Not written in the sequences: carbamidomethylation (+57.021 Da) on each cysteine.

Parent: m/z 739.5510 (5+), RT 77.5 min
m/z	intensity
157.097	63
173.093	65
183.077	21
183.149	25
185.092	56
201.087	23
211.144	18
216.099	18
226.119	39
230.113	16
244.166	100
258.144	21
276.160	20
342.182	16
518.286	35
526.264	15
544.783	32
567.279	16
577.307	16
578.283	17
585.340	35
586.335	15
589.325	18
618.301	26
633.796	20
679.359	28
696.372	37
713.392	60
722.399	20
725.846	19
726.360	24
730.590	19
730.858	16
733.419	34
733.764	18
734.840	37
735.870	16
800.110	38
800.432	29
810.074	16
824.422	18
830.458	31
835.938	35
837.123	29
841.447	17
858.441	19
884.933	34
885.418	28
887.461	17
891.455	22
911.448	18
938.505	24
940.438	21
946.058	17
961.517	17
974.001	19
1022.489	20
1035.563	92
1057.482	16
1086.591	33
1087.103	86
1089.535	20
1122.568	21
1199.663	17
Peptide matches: {"EAPSPLMIHSPQM[Oxidation]SQFQSLTHQS[Phospho]PPQQNVQPK": "low", "EAPSPLMIHSPQM[Oxidation]SQFQSLT[Phospho]HQSPPQQNVQPK": "very low", "EAPSPLMIHSPQM[Oxidation]SQFQS[Phospho]LTHQSPPQQNVQPK": "very low", "EAPSPLM[Oxidation]IHSPQMSQFQSLT[Phospho]HQSPPQQNVQPK": "very low"}
Protein match: Bromodomain-containing protein 4 (BRD4, O60885); Position in protein: 1061-1092
Identified fragments, assuming the first: 244.166 (y_2), 585.340 (y_5), 713.392 (y_6), 841.447 (y_7), 938.505 (y_8), 1035.563 (y_9), 518.286 (y_9^2+), 884.933 (y_15^2+), 1022.489 (y_17^2+), 201.087 (b_2), 726.360 (b_7), 696.372 (y_6-NH3), 824.422 (y_7-NH3), 735.870 (y_13-H3PO4^2+), 835.938 (y_15-H3PO4^2+), 940.438 (y_16-NH3^2+), 183.077 (b_2-H2O), 577.307 (b_6-H2O), 173.093 (a_2), 679.359 (PLMIHS internal)

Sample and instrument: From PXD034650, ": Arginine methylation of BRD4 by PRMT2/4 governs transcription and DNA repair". The sample originates from Homo sapiens. The study asks how PRMT2/4-mediated arginine methylation regulates BRD4 in transcription and DNA repair. Myc-BRD4 expressed in HEK293T cells was immunoprecipitated, gel-separated and digested to map arginine methylation sites by LC-MS/MS. Conditions of this sample: strain: HEK293T; material: Myc-BRD4 immunoprecipitate gel band; genotype: overexpression of Myc-BRD4. Peptides were produced with trypsin as the protease. MS2 spectra: HCD, acquired on Orbitrap Fusion Lumos.